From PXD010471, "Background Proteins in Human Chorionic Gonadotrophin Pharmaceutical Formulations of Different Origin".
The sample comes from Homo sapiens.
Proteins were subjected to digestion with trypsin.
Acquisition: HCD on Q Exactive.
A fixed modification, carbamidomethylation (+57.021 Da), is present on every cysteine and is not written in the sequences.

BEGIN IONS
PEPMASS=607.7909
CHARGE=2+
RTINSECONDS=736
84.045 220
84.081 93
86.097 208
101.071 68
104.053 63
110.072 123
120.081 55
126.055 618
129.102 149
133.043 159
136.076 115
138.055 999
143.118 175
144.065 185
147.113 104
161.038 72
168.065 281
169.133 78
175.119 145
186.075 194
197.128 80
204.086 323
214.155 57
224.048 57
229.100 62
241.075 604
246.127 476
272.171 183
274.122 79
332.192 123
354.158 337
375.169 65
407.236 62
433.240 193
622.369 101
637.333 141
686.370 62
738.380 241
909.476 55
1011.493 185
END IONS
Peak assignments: 84.045 immonium Q-NH3; 84.081 immonium K-NH3; 86.097 immonium L/I; 101.071 immonium Q; 120.081 immonium F; 129.102 y1-H2O; 133.043 a1; 138.055 ox HexNAc fragment; 144.065 ox HexNAc fragment; 147.113 y1; 168.065 ox HexNAc-2H2O; 186.075 ox HexNAc-H2O; 204.086 ox HexNAc; 246.127 a2; 274.122 b2; 332.192 y3; 375.169 b3; 433.240 y4; 637.333 y6; 738.380 y7; 1011.493 Y0
Matches:
1. CLTGFTGQK and O-linked sugar of composition HexNAc1 (+203.079 Da), position not fixed by the fragments 90%
Measured neutral mass: 1213.567 Da